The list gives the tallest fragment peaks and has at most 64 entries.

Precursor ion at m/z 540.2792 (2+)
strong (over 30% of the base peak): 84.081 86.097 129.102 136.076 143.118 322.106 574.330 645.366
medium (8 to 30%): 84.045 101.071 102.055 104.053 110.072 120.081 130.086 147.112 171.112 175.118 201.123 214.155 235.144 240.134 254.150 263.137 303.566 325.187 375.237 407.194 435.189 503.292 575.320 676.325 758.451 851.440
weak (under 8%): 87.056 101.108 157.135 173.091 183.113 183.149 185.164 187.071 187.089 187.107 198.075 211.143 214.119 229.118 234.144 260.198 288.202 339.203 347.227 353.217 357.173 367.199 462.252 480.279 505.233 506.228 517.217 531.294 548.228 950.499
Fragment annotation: {"y1": 175.118, "y2": 288.202, "y3": 375.237, "y4": 503.292, "y5": 574.330, "y6": 645.366, "y7": 758.451, "b2": 171.112, "b3": 322.106, "b4": 435.189, "b5": 506.228, "a2": 143.118, "a4": 407.194, "SI-H2O internal": 183.113, "SI internal": 201.123, "Q-NH3 immonium": 84.045, "L/I immonium": 86.097, "Q immonium": 101.071}
Best hit: AVC[Trioxidation]LAAQSIR
Certainty: 90%
Alternatives: nothing close
Molecular formula: C43H78N14O16S; Calculated monoisotopic mass: 1078.5441 Da; Cleavages seen: 8 of 9; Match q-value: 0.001; Taxon: Bos taurus; Measured neutral mass: 1078.544 Da

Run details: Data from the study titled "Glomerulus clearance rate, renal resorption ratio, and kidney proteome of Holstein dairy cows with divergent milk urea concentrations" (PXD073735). Organism: Bos taurus. Sample conditions: strain: German Holstein; material: kidney cortex and medulla; medium: total mixed ration, 15% crude protein. Digested with trypsin. Instrument of acquisition: Q Exactive HF.